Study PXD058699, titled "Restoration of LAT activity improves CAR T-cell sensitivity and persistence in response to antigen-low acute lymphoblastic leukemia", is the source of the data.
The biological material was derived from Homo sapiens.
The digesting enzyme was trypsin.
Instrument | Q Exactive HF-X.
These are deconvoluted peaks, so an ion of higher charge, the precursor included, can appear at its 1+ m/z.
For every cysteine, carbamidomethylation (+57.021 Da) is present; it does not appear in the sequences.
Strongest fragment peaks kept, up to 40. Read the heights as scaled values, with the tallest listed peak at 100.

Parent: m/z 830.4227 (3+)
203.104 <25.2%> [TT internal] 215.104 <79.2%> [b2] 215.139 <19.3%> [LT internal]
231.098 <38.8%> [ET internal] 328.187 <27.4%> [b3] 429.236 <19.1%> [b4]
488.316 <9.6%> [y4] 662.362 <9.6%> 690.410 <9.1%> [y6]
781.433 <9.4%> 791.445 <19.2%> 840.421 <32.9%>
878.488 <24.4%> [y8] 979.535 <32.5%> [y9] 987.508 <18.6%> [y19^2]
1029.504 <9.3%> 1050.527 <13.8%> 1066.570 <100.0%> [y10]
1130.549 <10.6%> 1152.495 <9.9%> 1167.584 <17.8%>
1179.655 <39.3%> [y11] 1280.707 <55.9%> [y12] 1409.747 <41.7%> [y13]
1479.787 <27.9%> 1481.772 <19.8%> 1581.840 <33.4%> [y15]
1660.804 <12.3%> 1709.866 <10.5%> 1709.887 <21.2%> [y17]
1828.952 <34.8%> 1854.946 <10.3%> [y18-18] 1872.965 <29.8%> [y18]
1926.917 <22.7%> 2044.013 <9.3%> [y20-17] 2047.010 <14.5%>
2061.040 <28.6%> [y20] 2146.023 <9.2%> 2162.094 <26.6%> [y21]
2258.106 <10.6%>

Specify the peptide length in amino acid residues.
Its length is 24 residues.

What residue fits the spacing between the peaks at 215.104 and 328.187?
Here the gap is 113.083, a match for leucine or isoleucine (L/I) with its residue mass of 113.084.

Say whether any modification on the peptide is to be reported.
Yes. On the peptide: a SILAC label on K24.

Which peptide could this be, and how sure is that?
DVLTSTYGATAETLSTSTTTHVTK[+4.0251]
Estimated probability: 99%

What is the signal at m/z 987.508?
m/z 987.508 corresponds to y19^2, i.e. the last 19 residues (TYGATAETLSTSTTTHVTK), charge 2+.

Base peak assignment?
The identity of the m/z 1066.570 peak is y10: the last 10 residues (STSTTTHVTK), charge 1+.

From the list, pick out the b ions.
b2, b3 and b4.